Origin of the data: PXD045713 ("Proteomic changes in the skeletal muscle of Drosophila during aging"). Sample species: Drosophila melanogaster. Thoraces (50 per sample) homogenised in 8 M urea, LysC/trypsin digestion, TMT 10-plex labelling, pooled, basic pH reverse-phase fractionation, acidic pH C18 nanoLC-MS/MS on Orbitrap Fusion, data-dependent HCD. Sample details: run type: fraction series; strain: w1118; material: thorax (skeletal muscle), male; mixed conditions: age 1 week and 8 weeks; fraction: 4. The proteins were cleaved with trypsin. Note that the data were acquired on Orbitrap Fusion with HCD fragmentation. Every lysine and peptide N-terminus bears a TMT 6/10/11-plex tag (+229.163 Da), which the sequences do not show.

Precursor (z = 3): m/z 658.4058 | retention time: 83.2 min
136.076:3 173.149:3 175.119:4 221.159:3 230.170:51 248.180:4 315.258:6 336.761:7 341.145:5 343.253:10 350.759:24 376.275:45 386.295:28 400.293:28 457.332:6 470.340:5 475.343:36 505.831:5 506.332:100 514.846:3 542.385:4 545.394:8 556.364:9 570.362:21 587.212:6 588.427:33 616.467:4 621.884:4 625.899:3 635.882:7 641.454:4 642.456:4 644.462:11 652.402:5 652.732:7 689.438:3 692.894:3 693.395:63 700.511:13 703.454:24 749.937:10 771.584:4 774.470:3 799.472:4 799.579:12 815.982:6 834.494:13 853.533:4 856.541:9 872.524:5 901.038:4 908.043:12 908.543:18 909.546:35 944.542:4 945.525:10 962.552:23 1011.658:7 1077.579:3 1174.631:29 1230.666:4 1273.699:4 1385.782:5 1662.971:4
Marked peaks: [(376.275, "y1"), (475.343, "y2"), (588.427, "y3"), (703.454, "y4"), (834.494, "y5"), (962.552, "y6"), (1077.579, "y7"), (1174.631, "y8"), (1273.699, "y9"), (815.982, "y10(2+)"), (343.253, "b1"), (700.511, "b2"), (350.759, "b2(2+)"), (799.579, "b3"), (400.293, "b3(2+)"), (1011.658, "b5"), (506.332, "b5(2+)"), (570.362, "b6(2+)"), (635.882, "b7(2+)"), (1385.782, "b8"), (693.395, "b8(2+)"), (749.937, "b9(2+)"), (799.472, "b10(2+)"), (457.332, "y2-H2O"), (944.542, "y6-H2O"), (945.525, "y6-NH3"), (315.258, "a1"), (771.584, "a3"), (652.402, "prec-H2O(3+)"), (652.732, "prec-NH3(3+)"), (341.145, "int PDQ"), (587.212, "int PDQMD"), (230.170, "tag ion")]
Proposed sequence: LKVPDQMDIVK
Confidence: high, 99%
Modifications: only the fixed ones
Molecular formula: C81[13C]12H160N17[15N]3O23S
Monoisotopic mass: 1972.2000 Da
Precursor mass error: -2.2 ppm
Bond coverage: 10 of 10
Protein: Small ribosomal subunit protein eS19A (RpS19a, P39018)
Protein positions: 28-38
Observed mass: 1972.196 Da